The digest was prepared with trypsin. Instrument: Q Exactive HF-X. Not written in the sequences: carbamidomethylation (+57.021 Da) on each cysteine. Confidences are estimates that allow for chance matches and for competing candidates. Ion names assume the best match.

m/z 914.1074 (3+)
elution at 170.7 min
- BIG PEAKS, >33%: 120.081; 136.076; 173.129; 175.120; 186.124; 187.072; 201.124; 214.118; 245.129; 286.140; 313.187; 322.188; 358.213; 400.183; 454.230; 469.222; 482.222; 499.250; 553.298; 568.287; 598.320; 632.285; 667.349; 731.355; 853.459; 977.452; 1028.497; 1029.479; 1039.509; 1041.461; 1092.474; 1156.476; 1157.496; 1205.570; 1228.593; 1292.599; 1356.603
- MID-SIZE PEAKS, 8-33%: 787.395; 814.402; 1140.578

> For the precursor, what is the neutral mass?
It comes to 2739.300 Da, via (m/z − 1.00728) × 3.

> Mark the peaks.
175.120 = y1+; 322.188 = y2+; 469.222 = y3+; 632.285 = y4+; 731.355 = y5+; 1041.461 = y7+; 1156.476 = y8+; 1356.603 = y10+; 1028.497 = y16++; 187.072 = b2+; 286.140 = b3+; 400.183 = b4+; 499.250 = b5+; 598.320 = b6+; 568.287 = y4-CH4SO+; 977.452 = y7-CH4SO+; 1205.570 = y9-CH4SO+; 1292.599 = y10-CH4SO+; 482.222 = b5-NH3+; 667.349 = b7-H2O+; 173.129 = internal-SI-CO; 186.124 = internal-VN-CO; 201.124 = internal-SI; 214.118 = internal-VN; 245.129 = internal-PF; 313.187 = internal-VNV; 358.213 = internal-PFI; 120.081 = imm F; 136.076 = imm Y

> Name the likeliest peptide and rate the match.
#1 GEVNVVSINDPFISLDYM[+15.9949]VYM[+15.9949]FR [0.99]

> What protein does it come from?
Glyceraldehyde-3-phosphate dehydrogenase (DPMN_123012, A0A9D4GTI0, Dreissena polymorpha), residues 26 to 48.

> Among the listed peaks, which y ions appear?
y1, y2, y3, y4, y5, y7, y8, y10 and y16.